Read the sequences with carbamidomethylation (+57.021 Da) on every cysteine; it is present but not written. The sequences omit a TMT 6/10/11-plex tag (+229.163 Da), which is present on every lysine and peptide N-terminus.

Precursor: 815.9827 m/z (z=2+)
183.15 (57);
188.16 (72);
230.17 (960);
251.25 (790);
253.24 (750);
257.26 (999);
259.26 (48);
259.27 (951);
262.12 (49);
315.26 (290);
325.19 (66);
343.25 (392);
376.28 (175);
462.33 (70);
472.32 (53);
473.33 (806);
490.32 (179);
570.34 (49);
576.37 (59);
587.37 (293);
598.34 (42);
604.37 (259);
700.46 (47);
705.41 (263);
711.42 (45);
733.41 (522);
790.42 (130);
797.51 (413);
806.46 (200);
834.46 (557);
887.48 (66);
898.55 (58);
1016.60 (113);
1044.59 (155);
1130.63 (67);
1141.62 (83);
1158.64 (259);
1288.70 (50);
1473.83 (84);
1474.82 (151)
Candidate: LFNETPINPK
Assignment confidence: confident, 99%
Explained intensity: 58%; Protein: Coatomer subunit gamma (MGAL_10B001934, A0A8B6BSR2); Position in protein: 33-42; Taxon: Mytilus galloprovincialis
Peak assignments:
183.15 (57) (?);
188.16 (72) (?);
230.17 (960) (cleaved tag);
251.25 (790) (?);
253.24 (750) (?);
257.26 (999) (?);
259.26 (48) (?);
259.27 (951) (?);
262.12 (49) (internal FN);
315.26 (290) (a1);
325.19 (66) (internal PIN);
343.25 (392) (b1);
376.28 (175) (y1);
462.33 (70) (a2);
472.32 (53) (?);
473.33 (806) (y2);
490.32 (179) (b2);
570.34 (49) (y3-NH3);
576.37 (59) (a3);
587.37 (293) (y3);
598.34 (42) (?);
604.37 (259) (b3);
700.46 (47) (y4);
705.41 (263) (a4);
711.42 (45) (?);
733.41 (522) (b4);
790.42 (130) (?);
797.51 (413) (y5);
806.46 (200) (a5);
834.46 (557) (b5);
887.48 (66) (?);
898.55 (58) (y6);
1016.60 (113) (a7);
1044.59 (155) (b7);
1130.63 (67) (?);
1141.62 (83) (?);
1158.64 (259) (b8);
1288.70 (50) (?);
1473.83 (84) (?);
1474.82 (151) (?)

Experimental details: The sample originates from Mytilus galloprovincialis. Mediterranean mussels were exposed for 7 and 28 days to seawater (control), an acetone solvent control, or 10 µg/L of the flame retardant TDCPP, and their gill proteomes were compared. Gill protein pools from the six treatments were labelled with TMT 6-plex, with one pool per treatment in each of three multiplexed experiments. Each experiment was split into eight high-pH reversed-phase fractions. Sample conditions: run type: fraction series; material: gills; mixed conditions: control, solvent control (acetone) and TDCPP 10 µg/L at 7 and 28 days; extract: high pH reversed-phase peptide fraction; fraction: fraction 6. Proteins were cut into peptides with trypsin. MS/MS acquired on LTQ Orbitrap Elite.